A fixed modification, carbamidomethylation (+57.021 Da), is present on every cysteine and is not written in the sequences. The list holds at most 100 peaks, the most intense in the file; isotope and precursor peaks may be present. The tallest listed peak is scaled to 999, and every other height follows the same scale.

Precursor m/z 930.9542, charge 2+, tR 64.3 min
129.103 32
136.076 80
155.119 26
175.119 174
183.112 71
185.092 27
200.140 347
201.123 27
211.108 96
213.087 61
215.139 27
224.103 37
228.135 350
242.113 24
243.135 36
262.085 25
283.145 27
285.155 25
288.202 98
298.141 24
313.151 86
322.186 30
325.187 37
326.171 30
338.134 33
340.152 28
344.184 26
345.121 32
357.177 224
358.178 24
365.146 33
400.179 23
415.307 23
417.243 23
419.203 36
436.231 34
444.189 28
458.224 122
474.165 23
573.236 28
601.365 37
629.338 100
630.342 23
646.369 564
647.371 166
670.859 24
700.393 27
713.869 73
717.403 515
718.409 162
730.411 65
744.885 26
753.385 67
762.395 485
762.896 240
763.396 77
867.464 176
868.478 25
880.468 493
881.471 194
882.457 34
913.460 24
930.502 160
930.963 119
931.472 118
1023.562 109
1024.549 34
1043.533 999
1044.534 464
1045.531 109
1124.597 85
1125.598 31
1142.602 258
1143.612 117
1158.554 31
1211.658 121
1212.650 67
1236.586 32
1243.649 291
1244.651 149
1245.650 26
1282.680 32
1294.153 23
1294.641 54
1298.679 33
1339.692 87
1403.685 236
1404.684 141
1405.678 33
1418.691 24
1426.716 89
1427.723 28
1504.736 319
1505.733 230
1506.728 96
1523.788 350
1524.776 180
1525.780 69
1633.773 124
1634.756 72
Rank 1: NLETCTVYYAPINFR
ID confidence: 99%
Modifications: only the fixed ones | Chemical formula: C84H125N21O25S | Mass error: +3.3 ppm | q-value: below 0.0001 | Observed mass: 1859.894 Da
Fragment ions: 175.12 y1; 322.19 y2; 436.23 y3; 646.37 y5; 717.40 y6; 880.47 y7; 1043.53 y8; 1142.60 y9; 1243.65 y10; 1403.69 y11; 1504.74 y12; 1633.77 y13; 228.14 b2; 357.18 b3; 458.22 b4; 419.20 y3-NH3; 629.34 y5-NH3; 211.11 b2-NH3; 340.15 b3-NH3; 200.14 a2; 183.11 int TV-H2O; 201.12 int TV; 215.14 int LE-CO; 243.14 int LE; 262.09 int TC; 325.19 int PIN; 326.17 int LET-H2O; 344.18 int LET; 136.08 imm. Y; 358.18 b3 13C; 630.34 y5-NH3 13C; 647.37 y5 13C; 718.41 y6 13C; 881.47 y7 13C; 1044.53 y8 13C; 1045.53 y8 13C2; 1143.61 y9 13C; 1244.65 y10 13C; 1245.65 y10 13C2; 1404.68 y11 13C; 1405.68 y11 13C2; 1505.73 y12 13C; 1506.73 y12 13C2

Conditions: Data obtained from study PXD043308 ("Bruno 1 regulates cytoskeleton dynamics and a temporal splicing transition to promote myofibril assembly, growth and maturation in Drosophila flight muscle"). The sample was prepared from Drosophila melanogaster. Recorded for this sample: material: flight muscle. The proteins had been digested by trypsin. Instrument and fragmentation method: Q Exactive HF, HCD.